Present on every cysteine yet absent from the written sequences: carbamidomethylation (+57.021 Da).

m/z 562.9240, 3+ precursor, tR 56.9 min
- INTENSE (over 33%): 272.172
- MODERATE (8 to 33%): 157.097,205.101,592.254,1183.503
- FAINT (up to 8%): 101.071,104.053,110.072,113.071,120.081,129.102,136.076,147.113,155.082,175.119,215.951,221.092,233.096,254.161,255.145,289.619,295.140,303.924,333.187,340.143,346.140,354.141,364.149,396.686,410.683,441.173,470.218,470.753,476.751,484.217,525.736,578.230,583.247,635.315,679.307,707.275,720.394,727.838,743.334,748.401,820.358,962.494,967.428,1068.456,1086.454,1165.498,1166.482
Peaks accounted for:
175.119  y1
272.172  y2
635.315  y5
748.401  y6
679.307  y12^2
727.838  y13^2
233.096  b2
254.161  y2-18
255.145  y2-17
205.101  a2
155.082  int. PG
346.140  int. FTD-18
364.149  int. FTD
441.173  int. PGGND
578.230  int. PGGNDH
104.053  immonium M
110.072  immonium H
120.081  immonium F
Assignment: TMPGGNDHEIFTDPR (0.90)
Chemical formula: C71H107N21O25S; Precursor error: +2.0 ppm; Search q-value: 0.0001; Protein: Phosphomannomutase 2 (Pmm2, Q9Z2M7); Species: Mus musculus; Neutral mass: 1685.750 Da; Order not fixed by the main ion series: T1-M2, G4-E9, F11-D13

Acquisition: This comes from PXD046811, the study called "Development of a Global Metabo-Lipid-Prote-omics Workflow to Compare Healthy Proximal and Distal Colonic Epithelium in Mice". In terms of species, the sample is from Mus musculus. Experimental condition: genotype: wild type; health: healthy. Protease: trypsin. Instrument used: Q Exactive HF-X. Fragmentation used: HCD.